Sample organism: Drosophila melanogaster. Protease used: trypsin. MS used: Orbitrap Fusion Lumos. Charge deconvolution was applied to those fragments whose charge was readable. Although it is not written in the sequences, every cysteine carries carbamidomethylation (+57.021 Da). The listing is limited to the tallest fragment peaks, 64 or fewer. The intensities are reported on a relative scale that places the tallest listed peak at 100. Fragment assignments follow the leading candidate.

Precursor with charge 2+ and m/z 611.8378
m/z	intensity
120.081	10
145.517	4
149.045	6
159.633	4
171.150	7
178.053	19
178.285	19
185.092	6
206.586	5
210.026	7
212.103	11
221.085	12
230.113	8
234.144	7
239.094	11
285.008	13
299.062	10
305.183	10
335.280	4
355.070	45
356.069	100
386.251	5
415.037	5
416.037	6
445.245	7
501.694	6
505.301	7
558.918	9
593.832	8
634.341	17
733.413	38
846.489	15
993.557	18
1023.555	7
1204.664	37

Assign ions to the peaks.
733.413 -> y7, 993.557 -> y9, 634.341 -> y6, 846.489 -> y8, 212.103 -> b2-H2O, 120.081 -> Imm-F, 305.183 -> y3, 230.113 -> b2, 234.144 -> y2, 505.301 -> y5

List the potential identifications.
QTFIVETVASK - 99%